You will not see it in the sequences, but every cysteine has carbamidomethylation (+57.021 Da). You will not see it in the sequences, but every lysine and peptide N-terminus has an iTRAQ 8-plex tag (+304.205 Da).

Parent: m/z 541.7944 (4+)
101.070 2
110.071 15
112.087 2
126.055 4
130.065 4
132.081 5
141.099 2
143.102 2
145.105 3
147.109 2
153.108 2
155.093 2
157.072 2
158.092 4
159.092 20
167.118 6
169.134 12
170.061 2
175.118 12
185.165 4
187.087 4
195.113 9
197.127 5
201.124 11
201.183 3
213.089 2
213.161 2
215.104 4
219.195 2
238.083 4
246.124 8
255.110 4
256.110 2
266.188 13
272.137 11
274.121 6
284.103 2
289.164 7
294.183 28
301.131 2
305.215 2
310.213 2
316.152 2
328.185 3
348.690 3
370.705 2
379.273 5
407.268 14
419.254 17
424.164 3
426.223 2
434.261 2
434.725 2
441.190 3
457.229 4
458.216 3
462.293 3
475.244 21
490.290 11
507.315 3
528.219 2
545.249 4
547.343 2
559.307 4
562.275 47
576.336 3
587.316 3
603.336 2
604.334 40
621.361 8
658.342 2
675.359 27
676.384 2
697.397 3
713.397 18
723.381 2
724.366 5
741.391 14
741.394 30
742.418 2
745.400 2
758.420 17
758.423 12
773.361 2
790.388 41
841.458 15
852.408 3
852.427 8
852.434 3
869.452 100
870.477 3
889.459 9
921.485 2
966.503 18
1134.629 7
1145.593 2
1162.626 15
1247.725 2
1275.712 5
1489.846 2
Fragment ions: b5 = 869.45; y4 = 562.28; y6 = 790.39; b3 = 604.33; b4 = 741.39; int PPV = 294.18; y5 = 675.36; y3 = 475.24; Imm-W = 159.09; a4 = 713.40; b6 = 966.50; b1 = 419.25; Imm-H = 110.07; b8 = 1162.63; a5 = 841.46; int PPVL = 407.27; int PV-CO = 169.13; y1 = 175.12; b2 = 490.29; y2-NH3 = 272.14; int LS = 201.12; y7 = 889.46; int PP = 195.11; int PPVLVD = 621.36; int SW-CO = 246.12; b5-NH3 = 852.43; a8 = 1134.63; y2 = 289.16; int SW = 274.12; int PP-CO = 167.12; b9 = 1275.71; int PV = 197.13; b4-NH3 = 724.37; y3-H2O = 457.23; y4-NH3 = 545.25; int VD = 215.10; int VL-CO = 185.17; y1-NH3 = 158.09; y3-NH3 = 458.22; a3 = 576.34; int LVD = 328.19; a2 = 462.29; b3-NH3 = 587.32; b8-NH3 = 1145.59; b5-H2O++ = 426.22; int PVL = 310.21; Imm-Q = 101.07; int WN = 301.13; Imm-R-NH3 = 112.09; b4-H2O = 723.38; tag ion = 305.22; int DLS = 316.15; y5-NH3 = 658.34; int VL = 213.16; int SW-H2O = 256.11; b11++ = 745.40; y6-NH3 = 773.36
Proposed sequence: NANHQPPVLVDLSWNR, probability 0.99
Mods: only the fixed ones | Calculated mass: 2163.1492 Da | Precursor mass error: -0.3 ppm | Bonds covered: 14 of 15 | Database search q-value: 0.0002 | Stretches of unproven order: P7-V8

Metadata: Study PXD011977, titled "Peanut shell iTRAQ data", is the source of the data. Sample origin: Arachis hypogaea. Sample conditions: run type: fraction series; material: shell; extract: high-pH reversed-phase peptide fraction; itraq channels: mixed treatment conditions. Proteins were subjected to digestion with trypsin. Run on TripleTOF 5600.